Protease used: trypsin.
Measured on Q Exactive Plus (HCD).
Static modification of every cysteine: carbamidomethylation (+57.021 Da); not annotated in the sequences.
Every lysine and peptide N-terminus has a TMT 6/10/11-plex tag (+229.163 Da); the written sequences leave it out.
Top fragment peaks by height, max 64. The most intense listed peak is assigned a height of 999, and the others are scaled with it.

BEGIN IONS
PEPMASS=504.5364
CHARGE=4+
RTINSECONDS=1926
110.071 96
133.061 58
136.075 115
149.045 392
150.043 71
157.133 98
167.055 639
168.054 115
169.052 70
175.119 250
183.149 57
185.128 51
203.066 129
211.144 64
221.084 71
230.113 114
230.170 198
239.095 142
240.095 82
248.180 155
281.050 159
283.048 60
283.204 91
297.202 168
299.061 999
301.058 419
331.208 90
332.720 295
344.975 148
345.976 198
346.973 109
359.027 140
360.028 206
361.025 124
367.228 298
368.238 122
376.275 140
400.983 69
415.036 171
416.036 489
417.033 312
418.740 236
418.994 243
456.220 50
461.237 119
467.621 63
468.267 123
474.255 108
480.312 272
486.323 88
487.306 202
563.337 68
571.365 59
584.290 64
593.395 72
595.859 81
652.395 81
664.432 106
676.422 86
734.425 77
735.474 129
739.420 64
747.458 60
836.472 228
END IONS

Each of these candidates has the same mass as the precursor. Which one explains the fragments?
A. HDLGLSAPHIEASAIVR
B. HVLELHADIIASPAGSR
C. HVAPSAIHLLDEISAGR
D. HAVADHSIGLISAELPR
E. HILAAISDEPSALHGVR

Candidate E. Matched ions (b and y): 2 for A, 2 for B, 2 for C, 3 for D and 15 for E.

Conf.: 99%
Fragment assignments:
mz,ion
110.071,Imm-H
175.119,y1
230.170,intact tag
297.202,b3^2
331.208,y3
332.720,b4^2
367.228,b1
368.238,b5^2
418.740,y8^2
468.267,y4
474.255,y9-H2O^2
480.312,b2
584.290,y11^2
593.395,b3
664.432,b4
735.474,b5
739.420,y7
836.472,y8